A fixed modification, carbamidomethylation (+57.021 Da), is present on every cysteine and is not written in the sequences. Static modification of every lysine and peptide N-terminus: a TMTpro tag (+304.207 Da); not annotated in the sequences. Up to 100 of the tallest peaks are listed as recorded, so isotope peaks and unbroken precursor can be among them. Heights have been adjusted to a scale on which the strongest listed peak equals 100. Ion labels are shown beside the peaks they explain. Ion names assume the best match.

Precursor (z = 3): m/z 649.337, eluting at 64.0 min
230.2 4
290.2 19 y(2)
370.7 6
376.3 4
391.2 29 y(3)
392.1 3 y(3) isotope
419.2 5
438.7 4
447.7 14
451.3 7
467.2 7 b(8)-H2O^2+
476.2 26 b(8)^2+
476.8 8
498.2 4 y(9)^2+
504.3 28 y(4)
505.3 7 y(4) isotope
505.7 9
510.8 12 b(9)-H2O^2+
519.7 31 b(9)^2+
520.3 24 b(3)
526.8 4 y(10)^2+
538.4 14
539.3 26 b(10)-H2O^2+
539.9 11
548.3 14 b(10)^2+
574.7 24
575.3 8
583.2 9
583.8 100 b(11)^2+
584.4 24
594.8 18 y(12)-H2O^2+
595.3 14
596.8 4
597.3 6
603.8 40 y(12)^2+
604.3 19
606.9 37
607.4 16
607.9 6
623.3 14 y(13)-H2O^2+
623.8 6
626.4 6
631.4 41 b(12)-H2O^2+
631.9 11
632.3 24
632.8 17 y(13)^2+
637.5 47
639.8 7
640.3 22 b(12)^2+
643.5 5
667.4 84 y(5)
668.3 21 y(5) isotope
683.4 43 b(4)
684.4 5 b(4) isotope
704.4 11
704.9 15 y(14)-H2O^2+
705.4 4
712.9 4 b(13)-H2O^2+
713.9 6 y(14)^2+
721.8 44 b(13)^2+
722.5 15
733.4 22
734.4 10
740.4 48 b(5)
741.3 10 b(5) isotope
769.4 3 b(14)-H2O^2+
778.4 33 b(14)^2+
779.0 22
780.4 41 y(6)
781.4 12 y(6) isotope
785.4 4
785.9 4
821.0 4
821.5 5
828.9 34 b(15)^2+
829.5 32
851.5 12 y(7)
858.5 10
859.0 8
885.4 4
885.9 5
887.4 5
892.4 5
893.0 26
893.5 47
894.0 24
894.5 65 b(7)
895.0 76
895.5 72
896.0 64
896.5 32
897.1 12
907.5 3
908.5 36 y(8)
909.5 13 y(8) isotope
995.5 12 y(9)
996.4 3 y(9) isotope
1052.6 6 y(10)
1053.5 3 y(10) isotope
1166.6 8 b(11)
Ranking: {"GSAYGPGGSGAIYLTDR": "very high, 99%"}
Molecular formula: C79[13C]7H133N21[15N]2O28
Theoretical neutral mass: 1944.9866 Da
Intensity explained: 54%
Bonds covered: 12 of 16
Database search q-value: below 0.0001
Source protein: SD-repeat containing protein B domain-containing protein (KY5_0206c, A0A291Q152)
Stretches of unproven order: G1-A3, P6-G7, D16-R17

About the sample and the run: Sample organism: Streptomyces formicae. Recorded for this sample: material: whole-cell biomass; medium: SFM agar; time: 5 days growth. The peptides come from proteins digested with trypsin. Mass spectrometer Orbitrap Eclipse, fragmentation CID. Low-resolution MS/MS; allow 0.5 m/z on fragment masses.